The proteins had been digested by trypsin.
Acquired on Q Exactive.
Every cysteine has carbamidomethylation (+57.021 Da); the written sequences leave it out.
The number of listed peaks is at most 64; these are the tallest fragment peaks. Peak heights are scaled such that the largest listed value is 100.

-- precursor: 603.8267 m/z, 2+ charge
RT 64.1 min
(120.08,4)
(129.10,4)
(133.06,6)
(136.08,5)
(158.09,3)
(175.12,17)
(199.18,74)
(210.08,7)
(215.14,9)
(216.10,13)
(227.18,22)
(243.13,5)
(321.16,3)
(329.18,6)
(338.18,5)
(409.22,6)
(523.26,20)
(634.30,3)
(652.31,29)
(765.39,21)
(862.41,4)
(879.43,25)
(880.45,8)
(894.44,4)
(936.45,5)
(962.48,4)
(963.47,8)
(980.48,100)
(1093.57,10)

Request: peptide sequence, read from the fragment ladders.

Precursor (2+) at m/z 603.8267: neutral mass 1205.639 Da.

Here is the y series, read from the C-terminus and starting from water plus a proton (19.018):
y1 175.12: +156.10 = R
y2 338.18: +163.06 = Y
y3 409.22: +71.04 = A
y4 523.26: +114.04 = N
y5 652.31: +129.05 = E
y6 765.39: +113.08 = L/I
y7 879.43: +114.04 = N
y8 980.48: +101.05 = T
y9 1093.57: +113.09 = L/I
Between the last y ion and the whole peptide (MH+): 113.08 = L/I

Match = IITNLENAYR, mass (calc.) = 1205.640 Da. Note that the steps do not separate L from I.

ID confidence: 0.99
Marked peaks: immonium Y = 136.08, y1-NH3+ = 158.09, y1+ = 175.12, a2+ = 199.18, int(IT) = 215.14, int(TN) = 216.10, b2+ = 227.18, int(LE) = 243.13, y2-NH3+ = 321.16, int(ITN) = 329.18, y2+ = 338.18, y3+ = 409.22, y4+ = 523.26, y5-H2O+ = 634.30, y5+ = 652.31, y6+ = 765.39, y7-NH3+ = 862.41, y7+ = 879.43, y8-H2O+ = 962.48, y8-NH3+ = 963.47, y8+ = 980.48, y9+ = 1093.57